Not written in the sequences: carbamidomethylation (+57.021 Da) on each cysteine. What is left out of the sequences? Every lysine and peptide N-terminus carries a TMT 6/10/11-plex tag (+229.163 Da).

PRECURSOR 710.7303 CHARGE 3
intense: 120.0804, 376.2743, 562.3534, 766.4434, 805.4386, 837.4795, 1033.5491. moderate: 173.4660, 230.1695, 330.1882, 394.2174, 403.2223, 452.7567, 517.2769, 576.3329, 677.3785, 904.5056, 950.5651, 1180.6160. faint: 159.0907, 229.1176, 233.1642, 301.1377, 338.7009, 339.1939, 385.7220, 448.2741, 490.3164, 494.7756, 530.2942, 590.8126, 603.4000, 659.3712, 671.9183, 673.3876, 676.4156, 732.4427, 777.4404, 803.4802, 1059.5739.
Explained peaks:
376.27: y1
562.35: y2
766.44: y4
837.48: y5
950.57: y6
448.27: b2
576.33: b3
677.38: b4
805.44: b5
904.51: b6
1033.55: b7
1180.62: b8
659.37: b4-H2O
777.44: a5
229.12: internal VE
120.08: imm. F
159.09: imm. W
230.17: tag ion
ID: FAQTQVEFIAGFWK, 99%
Theoretical neutral mass: 2129.1715 Da
Error: -1.2 ppm
Cleavages seen: 11 of 13
Organism: Chaetomium thermophilum
Measured neutral mass: 2129.169 Da

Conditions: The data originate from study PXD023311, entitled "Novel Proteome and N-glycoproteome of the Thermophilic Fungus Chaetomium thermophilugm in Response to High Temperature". Biological source: Thermochaetoides thermophila. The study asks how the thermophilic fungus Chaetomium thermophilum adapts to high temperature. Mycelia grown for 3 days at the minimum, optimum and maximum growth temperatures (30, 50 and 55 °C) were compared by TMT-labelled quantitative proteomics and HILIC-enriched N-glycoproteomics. Experimental condition: strain: CGMCC 3.17990; material: mycelium; medium: CCM medium; time: 3 days growth; temperature: 30, 50 and 55 °C mixed in one TMT set; fraction: 8. For digestion, trypsin was used. Measured on Q Exactive Plus (HCD).